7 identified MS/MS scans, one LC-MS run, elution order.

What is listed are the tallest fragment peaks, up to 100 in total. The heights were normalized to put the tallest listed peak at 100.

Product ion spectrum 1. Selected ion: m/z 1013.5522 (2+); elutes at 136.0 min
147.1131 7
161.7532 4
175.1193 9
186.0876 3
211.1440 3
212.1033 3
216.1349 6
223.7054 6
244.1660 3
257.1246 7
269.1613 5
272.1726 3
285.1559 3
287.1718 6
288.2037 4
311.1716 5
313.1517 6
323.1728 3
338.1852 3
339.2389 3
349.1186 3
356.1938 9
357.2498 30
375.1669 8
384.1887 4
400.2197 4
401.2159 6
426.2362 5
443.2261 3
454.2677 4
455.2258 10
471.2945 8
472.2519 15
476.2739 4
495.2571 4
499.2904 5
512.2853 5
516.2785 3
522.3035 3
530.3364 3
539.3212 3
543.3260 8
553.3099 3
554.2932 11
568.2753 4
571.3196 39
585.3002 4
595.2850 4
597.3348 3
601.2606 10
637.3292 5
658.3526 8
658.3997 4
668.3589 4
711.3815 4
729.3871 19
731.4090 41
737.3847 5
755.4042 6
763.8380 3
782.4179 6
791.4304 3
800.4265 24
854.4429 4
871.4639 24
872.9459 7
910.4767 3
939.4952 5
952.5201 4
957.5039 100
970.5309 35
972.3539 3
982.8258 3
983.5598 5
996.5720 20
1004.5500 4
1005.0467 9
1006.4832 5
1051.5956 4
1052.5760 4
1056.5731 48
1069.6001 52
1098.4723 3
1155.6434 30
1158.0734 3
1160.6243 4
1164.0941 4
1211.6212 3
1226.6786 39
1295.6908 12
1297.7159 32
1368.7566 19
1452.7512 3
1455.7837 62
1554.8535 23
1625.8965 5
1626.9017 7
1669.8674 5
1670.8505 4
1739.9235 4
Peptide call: SKANAVSAAAVVPEPYNPLK 99%
Modifications: none; Bonds covered: 15 of 19; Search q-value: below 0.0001; Protein: Caprin homolog (Capr, Q9I7D3)
Assigned peaks: y(1) +K (147.1131); y(3) +PL (357.2498); y(4) +N (471.2945); y(6) +PY (731.4090); y(8) +PE (957.5039); y(9) +V (1056.5731); y(10) +V (1155.6434); y(11) +A (1226.6786); y(12) +A (1297.7159); y(13) +A (1368.7566); y(14) +S (1455.7837); y(15) +V (1554.8535); y(16) +A (1625.8965); y(17) +N (1739.9235); b(2) +SK (216.1349); b(3) +A (287.1718); b(4) +N (401.2159); b(5) +A (472.2519); b(6) +V (571.3196); b(7) +S (658.3526); b(8) +A (729.3871); b(9) +A (800.4265); b(10) +A (871.4639); b(11) +V (970.5309); b(12) +V (1069.6001); b(14) +PE (1295.6908); b(17) +PYN (1669.8674); y(3)-H2O (339.2389); y(4)-NH3 (454.2677); y(8)-H2O (939.4952); b(3)-H2O (269.1613); b(4)-NH3 (384.1887); b(5)-NH3 (455.2258); b(6)-H2O (553.3099); b(6)-NH3 (554.2932); b(8)-H2O (711.3815); b(9)-H2O (782.4179); b(10)-NH3 (854.4429); b(11)-H2O (952.5201); b(12)-H2O (1051.5956); b(12)-NH3 (1052.5760); a(6) (543.3260); p-H2O++ (1004.5500); p-NH3++ (1005.0467); AN internal (186.0876); PL internal (211.1440); NP internal (212.1033); ANA internal (257.1246); NAV internal (285.1559); ANAV internal (356.1938); PYN internal (375.1669); PYNPL internal (585.3002); PEPYN internal (601.2606); y(16) M+1 (1626.9017)

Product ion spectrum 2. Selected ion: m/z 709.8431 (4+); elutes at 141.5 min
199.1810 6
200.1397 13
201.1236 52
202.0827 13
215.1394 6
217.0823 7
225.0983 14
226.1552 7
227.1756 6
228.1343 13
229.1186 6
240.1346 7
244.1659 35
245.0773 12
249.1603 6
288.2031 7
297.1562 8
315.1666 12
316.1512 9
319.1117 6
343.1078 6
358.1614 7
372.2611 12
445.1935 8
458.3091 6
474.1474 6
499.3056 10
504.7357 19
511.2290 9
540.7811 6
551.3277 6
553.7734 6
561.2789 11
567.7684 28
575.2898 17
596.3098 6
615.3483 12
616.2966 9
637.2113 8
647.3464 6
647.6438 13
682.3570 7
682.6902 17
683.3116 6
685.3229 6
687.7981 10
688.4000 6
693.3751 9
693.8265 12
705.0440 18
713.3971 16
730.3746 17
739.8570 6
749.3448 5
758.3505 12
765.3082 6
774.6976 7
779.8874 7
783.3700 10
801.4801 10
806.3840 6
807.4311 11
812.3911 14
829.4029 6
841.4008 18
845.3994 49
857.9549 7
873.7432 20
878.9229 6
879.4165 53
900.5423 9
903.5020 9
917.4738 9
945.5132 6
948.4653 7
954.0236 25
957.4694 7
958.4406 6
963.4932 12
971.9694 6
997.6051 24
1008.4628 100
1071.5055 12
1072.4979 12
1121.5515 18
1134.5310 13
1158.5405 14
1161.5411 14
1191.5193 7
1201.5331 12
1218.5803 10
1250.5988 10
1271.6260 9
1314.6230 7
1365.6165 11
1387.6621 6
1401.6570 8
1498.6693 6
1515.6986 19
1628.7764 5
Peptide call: SLNSLNEERDISLDEIYDDNEKPK 99%
Modifications: none; Bonds covered: 16 of 23; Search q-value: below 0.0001; Protein: Rho GTPase-activating protein 190 (RhoGAPp190, Q9VX32)
Assigned peaks: y(2) +PK (244.1659); y(3) +K (372.2611); y(5) +NE (615.3483); y(6) +D (730.3746); y(7) +D (845.3994); y(8) +Y (1008.4628); y(8)++ (504.7357); y(9) +I (1121.5515); y(9)++ (561.2789); y(10) +E (1250.5988); y(11) +D (1365.6165); y(11)++ (683.3116); y(12)++ +L (739.8570); y(13)++ +S (783.3700); y(19)++ (1161.5411); y(19)+++ (774.6976); y(20)+++ +L (812.3911); y(21)+++ +S (841.4008); y(22)+++ +N (879.4165); b(2) +SL (201.1236); b(3) +N (315.1666); b(10) (1158.5405); b(11) +I (1271.6260); y(2)-H2O (226.1552); b(3)-H2O (297.1562); LN-CO internal (200.1397); NS internal (202.0827); DE-CO internal (217.0823); LN internal (228.1343); DI internal (229.1186); DE internal (245.0773); DIS internal (316.1512); LDE internal (358.1614); SLDE internal (445.1935); DDNE internal (474.1474)

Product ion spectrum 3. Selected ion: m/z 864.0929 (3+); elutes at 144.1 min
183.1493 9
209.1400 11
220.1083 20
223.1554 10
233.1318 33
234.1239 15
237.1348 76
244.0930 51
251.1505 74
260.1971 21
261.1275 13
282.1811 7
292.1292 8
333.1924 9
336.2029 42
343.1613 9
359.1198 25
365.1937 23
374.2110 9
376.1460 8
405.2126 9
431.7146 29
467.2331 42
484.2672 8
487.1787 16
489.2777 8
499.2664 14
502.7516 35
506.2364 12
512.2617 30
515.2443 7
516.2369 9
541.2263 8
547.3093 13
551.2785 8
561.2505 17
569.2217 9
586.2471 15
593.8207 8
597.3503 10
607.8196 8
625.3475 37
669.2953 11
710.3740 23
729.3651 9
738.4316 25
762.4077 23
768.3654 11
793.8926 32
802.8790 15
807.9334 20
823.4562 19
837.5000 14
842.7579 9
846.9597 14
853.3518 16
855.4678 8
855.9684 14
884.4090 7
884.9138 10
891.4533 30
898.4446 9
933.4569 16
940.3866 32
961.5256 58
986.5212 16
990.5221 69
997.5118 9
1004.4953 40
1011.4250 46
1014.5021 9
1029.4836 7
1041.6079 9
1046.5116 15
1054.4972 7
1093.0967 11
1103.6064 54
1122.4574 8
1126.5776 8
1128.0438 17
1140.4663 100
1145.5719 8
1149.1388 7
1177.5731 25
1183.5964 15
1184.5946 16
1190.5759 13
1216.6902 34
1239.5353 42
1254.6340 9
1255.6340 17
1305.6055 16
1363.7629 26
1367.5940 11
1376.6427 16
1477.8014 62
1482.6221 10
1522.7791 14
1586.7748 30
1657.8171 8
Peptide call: VHVYPEHAAPLADGM(ox)YLYTADLK 99%
Modifications: oxidation on M15; Bonds covered: 16 of 22; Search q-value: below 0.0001
Assigned peaks: y(2) +LK (260.1971); y(5) +TAD (547.3093); y(6) +Y (710.3740); y(7) +L (823.4562); y(8) +Y (986.5212); y(10) +GM(ox) (1190.5759); y(11) +D (1305.6055); y(12) +A (1376.6427); y(14) +PL (1586.7748); y(14)++ (793.8926); y(15) +A (1657.8171); y(19)++ (1046.5116); y(20)++ +Y (1128.0438); y(21)++ +V (1177.5731); b(2) +VH (237.1348); b(3) +V (336.2029); b(4) +Y (499.2664); b(7)++ +PEH (431.7146); b(8) +A (933.4569); b(8)++ (467.2331); b(9) +A (1004.4953); b(9)++ (502.7516); b(10)++ +P (551.2785); b(11)++ +L (607.8196); b(14)++ +ADG (729.3651); b(15)++ +M(ox) (802.8790); b(16)++ +Y (884.4090); y(10)-CH4SO (1126.5776); y(14)-CH4SO (1522.7791); y(19)-CH4SO++ (1014.5021); y(21)-CH4SO++ (1145.5719); a(2) (209.1400); p-CH4SO+++ (842.7579); ADG internal (244.0930); APL internal (282.1811); PEHAA internal (506.2364); b(16)++ M+1 (884.9138)
Probable second peptide in the scan: LHNFLIVETTAGGISR, 2+, precursor 864.48. Ions: b(2) (251.1505); b(3) (365.1937); y(5) (489.2777); b(4) (512.2617); b(5) (625.3475); b(6) (738.4316); y(8) (762.4077); b(7) (837.5000); y(9) (891.4533); y(10) (990.5221); y(11) (1103.6064); y(12) (1216.6902); y(13) (1363.7629); y(14) (1477.8014)

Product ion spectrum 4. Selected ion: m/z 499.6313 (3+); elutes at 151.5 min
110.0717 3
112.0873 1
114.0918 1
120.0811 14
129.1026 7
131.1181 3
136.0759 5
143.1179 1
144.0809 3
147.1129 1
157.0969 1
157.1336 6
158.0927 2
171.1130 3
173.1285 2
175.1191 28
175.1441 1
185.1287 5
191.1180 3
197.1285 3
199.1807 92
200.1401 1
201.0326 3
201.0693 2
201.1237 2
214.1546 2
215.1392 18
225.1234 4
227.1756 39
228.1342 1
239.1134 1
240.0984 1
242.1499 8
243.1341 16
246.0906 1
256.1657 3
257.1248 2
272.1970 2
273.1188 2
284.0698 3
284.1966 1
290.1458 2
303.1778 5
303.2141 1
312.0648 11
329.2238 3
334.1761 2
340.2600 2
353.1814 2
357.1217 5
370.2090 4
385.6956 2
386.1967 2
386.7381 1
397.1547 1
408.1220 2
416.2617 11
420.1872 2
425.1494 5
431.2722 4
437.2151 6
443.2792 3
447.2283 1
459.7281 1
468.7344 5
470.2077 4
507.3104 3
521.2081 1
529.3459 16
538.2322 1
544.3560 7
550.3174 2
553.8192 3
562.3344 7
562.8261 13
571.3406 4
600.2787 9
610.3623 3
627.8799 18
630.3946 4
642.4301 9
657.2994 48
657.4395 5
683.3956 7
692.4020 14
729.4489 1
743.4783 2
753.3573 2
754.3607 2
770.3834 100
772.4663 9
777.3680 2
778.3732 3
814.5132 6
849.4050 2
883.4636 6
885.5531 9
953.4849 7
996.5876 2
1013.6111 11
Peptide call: IELQQLDLLQKR 99%
Modifications: none; Bonds covered: 11 of 11; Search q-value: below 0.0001; Protein: Lysine-specific demethylase 5 (Kdm5, Q9VMJ7)
Assigned peaks: y(1) +R (175.1191); y(2) +K (303.2141); y(3) +Q (431.2722); y(4) +L (544.3560); y(5) +L (657.4395); y(5)++ (329.2238); y(6) +D (772.4663); y(6)++ (386.7381); y(7) +L (885.5531); y(7)++ (443.2792); y(8) +Q (1013.6111); y(8)++ (507.3104); y(9)++ +Q (571.3406); y(10)++ +L (627.8799); y(11)++ +E (692.4020); b(2) +IE (243.1341); y(1)-NH3 (158.0927); y(8)-NH3 (996.5876); y(9)-H2O++ (562.3344); y(9)-NH3++ (562.8261); y(11)-H2O++ (683.3956); b(2)-H2O (225.1234); a(2) (215.1392); LQQ internal (370.2090); immonium R-NH3 (112.0873)
Probable second peptide in the scan: LAALQTLLR, 2+, precursor 499.82. Ions: b(2) (185.1287); b(3) (256.1657); y(5) (630.3946); y(6) (743.4783); y(7) (814.5132)

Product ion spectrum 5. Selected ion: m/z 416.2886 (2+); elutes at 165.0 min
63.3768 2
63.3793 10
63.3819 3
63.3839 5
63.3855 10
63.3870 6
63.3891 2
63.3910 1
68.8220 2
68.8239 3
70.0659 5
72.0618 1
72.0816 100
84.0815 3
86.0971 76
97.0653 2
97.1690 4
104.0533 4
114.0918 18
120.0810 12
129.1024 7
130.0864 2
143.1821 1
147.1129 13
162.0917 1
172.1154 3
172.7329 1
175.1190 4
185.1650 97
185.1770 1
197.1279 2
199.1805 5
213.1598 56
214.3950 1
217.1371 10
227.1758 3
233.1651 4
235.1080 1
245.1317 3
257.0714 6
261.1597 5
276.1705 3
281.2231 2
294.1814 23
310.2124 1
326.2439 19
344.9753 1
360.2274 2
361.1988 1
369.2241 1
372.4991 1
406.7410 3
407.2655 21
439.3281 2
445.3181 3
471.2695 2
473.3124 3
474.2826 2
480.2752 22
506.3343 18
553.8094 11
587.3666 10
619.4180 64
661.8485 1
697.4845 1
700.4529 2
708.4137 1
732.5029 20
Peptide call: VLIVLFK 99%
Modifications: none; Bonds covered: 6 of 6; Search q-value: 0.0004
Assigned peaks: y(1) +K (147.1129); y(2) +F (294.1814); y(3) +L (407.2655); y(4) +V (506.3343); y(5) +I (619.4180); y(5)++ (310.2124); y(6) +L (732.5029); b(2) +VL (213.1598); b(3) +I (326.2439); y(1)-H2O (129.1024); y(1)-NH3 (130.0864); y(2)-H2O (276.1705); a(2) (185.1650); LI-CO internal (199.1805); LI internal (227.1758); LF-CO internal (233.1651); LF internal (261.1597); VLF internal (360.2274); LIVL internal (439.3281); IVLF internal (473.3124); immonium V (72.0816); immonium K-NH3 (84.0815); immonium L/I (86.0971); immonium F (120.0810)

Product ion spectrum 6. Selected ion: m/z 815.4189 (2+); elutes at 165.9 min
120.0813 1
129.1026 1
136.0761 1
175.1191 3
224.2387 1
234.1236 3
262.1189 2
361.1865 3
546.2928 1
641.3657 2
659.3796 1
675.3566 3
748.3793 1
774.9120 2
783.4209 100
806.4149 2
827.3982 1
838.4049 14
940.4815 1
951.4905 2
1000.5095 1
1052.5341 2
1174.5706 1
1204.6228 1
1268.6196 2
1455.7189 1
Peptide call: (pyro)-QLIQM(ox)WRPQGAFR 90%
Modifications: cyclisation to pyroglutamate on the N-terminus and oxidation on M5; Bonds covered: 3 of 12; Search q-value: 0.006; Protein: E3 SUMO-protein ligase RanBP2 (Nup358, A0A0B4K7J2)
Assigned peaks: y(1) +R (175.1191); y(6) (675.3566); b(8) (1052.5341); b(12) (1455.7189); y(8)-NH3 (1000.5095); p-CH4SO++ (783.4209); p-H2O++ (806.4149); immonium F (120.0813)

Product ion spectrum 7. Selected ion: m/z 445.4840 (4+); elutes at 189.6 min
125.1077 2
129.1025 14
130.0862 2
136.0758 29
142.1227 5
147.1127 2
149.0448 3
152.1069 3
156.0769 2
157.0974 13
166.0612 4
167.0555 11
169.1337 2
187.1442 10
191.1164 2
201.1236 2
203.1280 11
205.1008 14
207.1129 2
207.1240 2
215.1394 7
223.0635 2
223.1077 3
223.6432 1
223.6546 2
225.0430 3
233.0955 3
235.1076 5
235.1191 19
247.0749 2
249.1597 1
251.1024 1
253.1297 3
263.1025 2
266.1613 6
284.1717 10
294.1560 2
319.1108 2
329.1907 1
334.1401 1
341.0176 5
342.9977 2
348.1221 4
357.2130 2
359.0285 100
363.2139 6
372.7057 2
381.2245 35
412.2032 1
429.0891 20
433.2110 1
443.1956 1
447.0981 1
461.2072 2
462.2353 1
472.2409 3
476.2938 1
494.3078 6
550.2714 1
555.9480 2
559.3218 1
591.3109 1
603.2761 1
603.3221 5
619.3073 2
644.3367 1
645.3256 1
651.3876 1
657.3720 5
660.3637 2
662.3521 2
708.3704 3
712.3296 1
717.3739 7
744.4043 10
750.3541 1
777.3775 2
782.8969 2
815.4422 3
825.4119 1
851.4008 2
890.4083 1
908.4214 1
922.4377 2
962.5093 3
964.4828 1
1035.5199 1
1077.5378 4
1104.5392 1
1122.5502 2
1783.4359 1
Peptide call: LTMDLKDFASYLPHK 99%
Modifications: none; Bonds covered: 14 of 14; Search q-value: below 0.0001; Protein: TEP1-F (Tep4, M9PDR0)
Assigned peaks: y(1) +K (147.1127); y(2) +H (284.1717); y(3) +P (381.2245); y(3)++ (191.1164); y(4) +L (494.3078); y(5) +Y (657.3720); y(5)++ (329.1907); y(6) +S (744.4043); y(6)++ (372.7057); y(7) +A (815.4422); y(8) +F (962.5093); y(9) +D (1077.5378); y(10)++ +K (603.3221); y(12)++ +DL (717.3739); y(13)++ +M (782.8969); y(14)+++ +T (555.9480); b(2) +LT (215.1394); b(4) +MD (461.2072); b(8) (964.4828); b(9) +A (1035.5199); b(10) +S (1122.5502); y(1)-H2O (129.1025); y(1)-NH3 (130.0862); y(2)-H2O (266.1613); y(3)-H2O (363.2139); y(12)-H2O++ (708.3704); b(4)-H2O (443.1956); b(10)-H2O (1104.5392); a(2) (187.1442); a(4) (433.2110); DFA internal (334.1401); TMD internal (348.1221); DLK internal (357.2130); KDFA internal (462.2353); DLKD internal (472.2409); immonium Y (136.0758)

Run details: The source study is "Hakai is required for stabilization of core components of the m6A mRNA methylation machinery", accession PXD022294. Sample species: Drosophila melanogaster. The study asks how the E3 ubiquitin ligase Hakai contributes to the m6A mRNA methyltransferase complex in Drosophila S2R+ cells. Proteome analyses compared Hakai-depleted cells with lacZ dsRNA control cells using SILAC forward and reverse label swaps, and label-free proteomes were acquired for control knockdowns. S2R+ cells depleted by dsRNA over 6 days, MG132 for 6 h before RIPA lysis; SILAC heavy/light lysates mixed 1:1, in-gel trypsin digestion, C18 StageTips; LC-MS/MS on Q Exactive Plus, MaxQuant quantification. Protein cleavage by trypsin. MS instrument: Q Exactive Plus | fragmentation: HCD.